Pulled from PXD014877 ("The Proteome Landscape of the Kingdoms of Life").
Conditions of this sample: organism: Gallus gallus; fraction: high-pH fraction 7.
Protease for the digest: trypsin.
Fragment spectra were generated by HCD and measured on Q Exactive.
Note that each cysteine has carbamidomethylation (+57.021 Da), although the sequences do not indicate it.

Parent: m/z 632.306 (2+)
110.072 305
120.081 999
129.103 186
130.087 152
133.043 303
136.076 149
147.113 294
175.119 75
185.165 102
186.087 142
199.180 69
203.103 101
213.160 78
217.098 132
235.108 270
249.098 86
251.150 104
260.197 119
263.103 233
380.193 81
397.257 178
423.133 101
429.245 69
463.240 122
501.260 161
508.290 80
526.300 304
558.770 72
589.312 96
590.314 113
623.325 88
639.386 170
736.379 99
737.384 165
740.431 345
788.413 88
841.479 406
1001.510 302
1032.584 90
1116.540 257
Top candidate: FDCTTLEHLK
Posterior probability: 99%
Runners-up: nothing close
Mods: only the fixed ones; Chemical formula: C55H86N14O18S; Calculated mass: 1262.5965 Da; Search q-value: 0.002; Species: Gallus gallus; Measured neutral mass: 1262.597 Da; Termini: one end was not made by the enzyme; Order not shown by the fragments: none
Peaks accounted for: imm. H (110.07), imm. F (120.08), y1-H2O (129.10), y1-NH3 (130.09), imm. C(cam) (133.04), y1 (147.11), TT internal (203.10), a2 (235.11), HL internal (251.15), y2 (260.20), b2 (263.10), LEH internal (380.19), y3 (397.26), b3 (423.13), y8 2+ (501.26), y4-H2O (508.29), y4 (526.30), y9 2+ (558.77), y5 (639.39), y6 (740.43), y7 (841.48), y8 (1001.51), y9 (1116.54)